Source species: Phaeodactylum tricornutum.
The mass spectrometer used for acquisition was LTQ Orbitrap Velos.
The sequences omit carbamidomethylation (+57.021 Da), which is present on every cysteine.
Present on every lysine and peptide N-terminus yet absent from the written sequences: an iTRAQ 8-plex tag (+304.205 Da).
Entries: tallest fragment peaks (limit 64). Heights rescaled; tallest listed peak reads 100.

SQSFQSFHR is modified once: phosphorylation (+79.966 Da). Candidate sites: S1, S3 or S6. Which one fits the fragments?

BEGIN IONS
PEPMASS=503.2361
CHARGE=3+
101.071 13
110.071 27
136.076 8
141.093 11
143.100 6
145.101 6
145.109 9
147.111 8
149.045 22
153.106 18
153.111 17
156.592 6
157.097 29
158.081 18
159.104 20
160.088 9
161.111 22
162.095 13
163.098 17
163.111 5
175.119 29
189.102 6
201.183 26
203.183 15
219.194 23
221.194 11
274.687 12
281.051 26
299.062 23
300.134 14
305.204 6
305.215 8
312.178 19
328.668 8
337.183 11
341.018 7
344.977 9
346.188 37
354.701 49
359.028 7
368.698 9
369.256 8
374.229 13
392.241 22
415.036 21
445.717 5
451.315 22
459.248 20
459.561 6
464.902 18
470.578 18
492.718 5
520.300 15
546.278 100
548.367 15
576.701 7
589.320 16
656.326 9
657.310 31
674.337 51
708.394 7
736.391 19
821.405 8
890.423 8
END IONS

The modified residue is S3: SQS(ph)FQSFHR. Localization to S3 is in line with b1 at 392.241 and b2 at 520.300; localization to S1 is not. y4 at 546.278, y5 at 674.337 and y6 at 821.405 will fit S3 but will not fit S6.

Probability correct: 0.99
Peak assignments: y1 175.119, y2 312.178, y2++ 156.592, y3 459.248, y4 546.278, y5 674.337, y6 821.405, b1 392.241, b2 520.300, y5-H2O 656.326, y5-NH3 657.310, y5-H2O++ 328.668, y7-H3PO4 890.423, y7-H3PO4++ 445.717, b3-H3PO4 589.320, b4-H3PO4 736.391, prec-H3PO4+++ 470.578, imm Q 101.071, imm H 110.071, cleaved tag 305.215